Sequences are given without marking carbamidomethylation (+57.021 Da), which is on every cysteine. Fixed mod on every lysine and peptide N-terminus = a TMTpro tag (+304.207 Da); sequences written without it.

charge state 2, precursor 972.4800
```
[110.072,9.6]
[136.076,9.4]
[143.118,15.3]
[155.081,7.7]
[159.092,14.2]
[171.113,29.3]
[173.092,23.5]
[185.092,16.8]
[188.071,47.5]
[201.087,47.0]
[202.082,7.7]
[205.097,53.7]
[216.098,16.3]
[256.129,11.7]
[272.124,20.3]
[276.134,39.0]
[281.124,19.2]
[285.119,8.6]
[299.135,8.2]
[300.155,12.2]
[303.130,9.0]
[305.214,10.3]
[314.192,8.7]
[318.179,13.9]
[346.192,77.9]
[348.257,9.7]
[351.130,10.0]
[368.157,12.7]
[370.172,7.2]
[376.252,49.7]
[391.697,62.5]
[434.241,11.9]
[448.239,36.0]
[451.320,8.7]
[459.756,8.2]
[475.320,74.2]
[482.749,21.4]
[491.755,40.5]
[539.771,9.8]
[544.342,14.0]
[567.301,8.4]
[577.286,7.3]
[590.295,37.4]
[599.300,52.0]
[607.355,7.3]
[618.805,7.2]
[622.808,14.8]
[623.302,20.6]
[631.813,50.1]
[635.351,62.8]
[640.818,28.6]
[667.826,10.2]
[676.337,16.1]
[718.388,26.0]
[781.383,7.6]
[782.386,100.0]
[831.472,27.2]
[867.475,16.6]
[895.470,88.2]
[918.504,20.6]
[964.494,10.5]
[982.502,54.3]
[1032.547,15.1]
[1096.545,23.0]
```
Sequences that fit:
  AVCM(+15.99)LSNTTAVAEAW (99%)
PTMs: oxidation on M4; Chemical formula: C77[13C]7H135N19[15N]2O27S2; Calculated mass: 1942.9453 Da; Intensity explained: 46%; Protein match: Tubulin alpha-1C chain (TUBA1C, Q9BQE3); Position in protein: 374-388; Measured neutral mass: 1942.945 Da; Stretches of unproven order: T8-E13
Identified fragments:
205.097 → y1+
276.134 → y2+
376.252 → b1+
475.320 → b2+
635.351 → b3+
782.386 → b4+
895.470 → b5+
982.502 → b6+
1096.545 → b7+
718.388 → b4-CH4SO+
831.472 → b5-CH4SO+
918.504 → b6-CH4SO+
964.494 → b6-H2O+
1032.547 → b7-CH4SO+
348.257 → a1+
607.355 → a3+
867.475 → a5+
272.124 → int AEA
285.119 → int SNT-H2O
300.155 → int VAE
303.130 → int SNT
159.092 → W immonium
305.214 → whole tag

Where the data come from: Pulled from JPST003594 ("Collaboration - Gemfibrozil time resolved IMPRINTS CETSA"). The sample was prepared from Homo sapiens. Proteins were digested with trypsin. Fragmentation: HCD; instrument: Q Exactive.